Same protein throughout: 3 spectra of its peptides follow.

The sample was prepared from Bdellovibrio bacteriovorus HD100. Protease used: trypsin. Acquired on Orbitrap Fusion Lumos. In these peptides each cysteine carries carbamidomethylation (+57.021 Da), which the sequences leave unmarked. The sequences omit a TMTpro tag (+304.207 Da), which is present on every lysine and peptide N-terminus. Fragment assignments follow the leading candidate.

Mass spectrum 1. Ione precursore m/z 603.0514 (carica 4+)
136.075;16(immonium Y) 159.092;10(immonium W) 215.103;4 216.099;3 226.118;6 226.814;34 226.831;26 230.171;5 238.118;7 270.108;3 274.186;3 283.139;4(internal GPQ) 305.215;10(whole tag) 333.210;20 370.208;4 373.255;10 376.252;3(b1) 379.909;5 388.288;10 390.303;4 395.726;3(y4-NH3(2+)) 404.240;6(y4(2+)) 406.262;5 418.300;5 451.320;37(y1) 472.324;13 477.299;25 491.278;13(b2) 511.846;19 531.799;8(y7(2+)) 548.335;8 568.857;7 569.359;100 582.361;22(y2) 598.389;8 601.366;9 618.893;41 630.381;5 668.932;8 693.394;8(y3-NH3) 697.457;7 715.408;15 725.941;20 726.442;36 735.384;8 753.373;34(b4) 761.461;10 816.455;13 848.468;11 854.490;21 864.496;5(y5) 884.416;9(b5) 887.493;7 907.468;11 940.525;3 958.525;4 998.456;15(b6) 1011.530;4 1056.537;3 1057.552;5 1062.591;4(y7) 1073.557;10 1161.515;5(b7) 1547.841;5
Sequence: ADFDMNYWPTGPQMK
Certainty: confident, 99%
Other possibilities: -

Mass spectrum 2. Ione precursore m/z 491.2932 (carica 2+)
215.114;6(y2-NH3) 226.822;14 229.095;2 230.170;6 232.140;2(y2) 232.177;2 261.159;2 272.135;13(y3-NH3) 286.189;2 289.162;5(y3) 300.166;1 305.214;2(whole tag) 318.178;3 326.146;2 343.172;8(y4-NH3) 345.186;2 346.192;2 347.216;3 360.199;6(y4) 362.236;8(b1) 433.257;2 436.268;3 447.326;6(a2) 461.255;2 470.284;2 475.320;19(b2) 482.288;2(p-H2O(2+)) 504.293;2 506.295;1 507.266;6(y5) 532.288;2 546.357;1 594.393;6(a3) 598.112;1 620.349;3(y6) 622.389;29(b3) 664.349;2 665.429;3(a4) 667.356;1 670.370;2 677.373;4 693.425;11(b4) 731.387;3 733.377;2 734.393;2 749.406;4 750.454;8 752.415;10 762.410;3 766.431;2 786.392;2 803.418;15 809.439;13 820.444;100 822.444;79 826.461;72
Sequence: GLFAGGR
Certainty: confident, 99%
Other possibilities: -

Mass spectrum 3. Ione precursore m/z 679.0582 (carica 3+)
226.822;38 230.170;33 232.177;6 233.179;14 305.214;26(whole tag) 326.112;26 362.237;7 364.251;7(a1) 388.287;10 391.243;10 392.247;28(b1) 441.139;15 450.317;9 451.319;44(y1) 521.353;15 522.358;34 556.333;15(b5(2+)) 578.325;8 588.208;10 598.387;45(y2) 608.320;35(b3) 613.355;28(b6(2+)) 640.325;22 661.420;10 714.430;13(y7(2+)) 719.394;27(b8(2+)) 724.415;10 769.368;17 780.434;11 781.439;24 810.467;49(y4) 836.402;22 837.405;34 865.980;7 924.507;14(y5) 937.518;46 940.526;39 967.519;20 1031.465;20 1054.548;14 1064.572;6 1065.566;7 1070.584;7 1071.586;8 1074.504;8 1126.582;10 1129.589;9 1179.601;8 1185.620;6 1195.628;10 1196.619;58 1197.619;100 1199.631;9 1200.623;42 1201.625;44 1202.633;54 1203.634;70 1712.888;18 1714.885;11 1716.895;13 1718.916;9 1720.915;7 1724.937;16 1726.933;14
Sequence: STDAKNPDFK
Certainty: confident, 99%
Other possibilities: -
Likely also present: SWGSDAK (2+), giving y2 = 522.358 | b2 = 578.325 | y4 = 724.415 | y5 = 781.439 | b5 = 837.405 | y6 = 967.519

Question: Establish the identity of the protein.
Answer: Uncharacterized protein (Bd2738, Q6MJN4).

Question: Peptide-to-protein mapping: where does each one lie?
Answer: GLFAGGR (112-118), STDAKNPDFK (339-348), ADFDMNYWPTGPQMK (406-420).

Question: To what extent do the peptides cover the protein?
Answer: Out of 479 residues, 32; that is 7%.